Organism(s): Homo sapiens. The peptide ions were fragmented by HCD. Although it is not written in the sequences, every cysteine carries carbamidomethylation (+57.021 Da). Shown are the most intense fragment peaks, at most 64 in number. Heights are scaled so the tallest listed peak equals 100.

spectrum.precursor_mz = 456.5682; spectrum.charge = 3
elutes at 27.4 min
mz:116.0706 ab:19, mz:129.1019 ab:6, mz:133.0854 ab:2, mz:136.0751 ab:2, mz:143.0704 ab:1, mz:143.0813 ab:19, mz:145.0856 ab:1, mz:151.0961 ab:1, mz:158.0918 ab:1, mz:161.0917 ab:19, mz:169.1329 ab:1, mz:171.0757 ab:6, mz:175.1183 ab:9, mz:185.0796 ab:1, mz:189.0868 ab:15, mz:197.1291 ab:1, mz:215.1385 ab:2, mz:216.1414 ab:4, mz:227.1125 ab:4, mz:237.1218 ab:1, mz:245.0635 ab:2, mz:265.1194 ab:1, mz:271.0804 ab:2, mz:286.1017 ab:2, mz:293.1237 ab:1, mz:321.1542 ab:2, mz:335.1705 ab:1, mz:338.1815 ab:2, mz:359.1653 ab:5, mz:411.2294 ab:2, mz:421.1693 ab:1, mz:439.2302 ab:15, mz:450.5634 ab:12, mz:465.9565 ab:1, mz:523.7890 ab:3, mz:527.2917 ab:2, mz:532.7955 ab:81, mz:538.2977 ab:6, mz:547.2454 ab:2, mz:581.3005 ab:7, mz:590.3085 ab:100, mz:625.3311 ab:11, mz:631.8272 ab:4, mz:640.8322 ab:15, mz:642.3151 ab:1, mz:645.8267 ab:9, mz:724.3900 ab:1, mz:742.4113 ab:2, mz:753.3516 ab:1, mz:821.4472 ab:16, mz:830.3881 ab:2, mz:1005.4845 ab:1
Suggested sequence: STDSRPVSVTYR
ID confidence: 99%
Modifications: none; Calculated mass: 1366.6841 Da; Share of listed intensity explained: 80%; Protein match: WD repeat-containing protein 20 (WDR20, Q8TBZ3); Residues the ladder does not order: S4-R5
Ion assignments: immonium Y = 136.0751 | y1-NH3 = 158.0918 | a2 = 161.0917 | PV-CO internal = 169.1329 | b2-H2O = 171.0757 | y1 = 175.1183 | b2 = 189.0868 | PV internal = 197.1291 | b5-H2O²⁺ = 265.1194 | b3-H2O = 286.1017 | y2-NH3 = 321.1542 | y2 = 338.1815 | DSR internal = 359.1653 | y7²⁺ = 411.2294 | y3 = 439.2302 | precursor-H2O³⁺ = 450.5634 | y9-H2O²⁺ = 523.7890 | y9²⁺ = 532.7955 | y4 = 538.2977 | b5 = 547.2454 | y10-H2O²⁺ = 581.3005 | y10²⁺ = 590.3085 | y5 = 625.3311 | y11-H2O²⁺ = 631.8272 | y11²⁺ = 640.8322 | y6 = 724.3900 | y7 = 821.4472